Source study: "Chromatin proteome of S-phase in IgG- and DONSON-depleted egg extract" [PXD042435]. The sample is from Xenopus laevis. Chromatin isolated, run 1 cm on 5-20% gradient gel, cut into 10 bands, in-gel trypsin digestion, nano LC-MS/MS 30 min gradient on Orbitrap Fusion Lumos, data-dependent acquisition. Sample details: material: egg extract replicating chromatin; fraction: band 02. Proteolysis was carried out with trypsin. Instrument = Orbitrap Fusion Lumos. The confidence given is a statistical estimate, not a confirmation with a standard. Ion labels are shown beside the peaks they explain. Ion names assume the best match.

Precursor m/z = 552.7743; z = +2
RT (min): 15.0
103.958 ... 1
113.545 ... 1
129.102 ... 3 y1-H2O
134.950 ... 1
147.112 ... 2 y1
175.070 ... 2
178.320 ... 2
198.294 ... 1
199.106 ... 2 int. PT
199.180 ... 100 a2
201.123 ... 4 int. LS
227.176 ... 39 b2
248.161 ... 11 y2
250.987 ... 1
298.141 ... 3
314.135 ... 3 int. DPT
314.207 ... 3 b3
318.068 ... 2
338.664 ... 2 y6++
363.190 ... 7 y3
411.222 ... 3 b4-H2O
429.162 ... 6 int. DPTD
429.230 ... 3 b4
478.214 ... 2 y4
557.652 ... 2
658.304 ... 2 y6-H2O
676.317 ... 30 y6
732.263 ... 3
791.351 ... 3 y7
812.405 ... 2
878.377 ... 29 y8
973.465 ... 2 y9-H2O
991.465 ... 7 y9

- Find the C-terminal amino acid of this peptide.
  Residue: lysine (K).

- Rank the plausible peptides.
  - ILSDPTDDTK (very high)

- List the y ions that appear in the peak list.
  y1, y2, y3, y4, y6, y7, y8 and y9.

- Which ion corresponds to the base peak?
  mz=199.180; ion=a2; description=the first 2 residues (IL), charge 1+, minus CO

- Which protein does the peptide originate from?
  Epiplakin-like (LOC108718623, A0A8J1KZG6), residues 2637 to 2646 (shared; other genes: 8).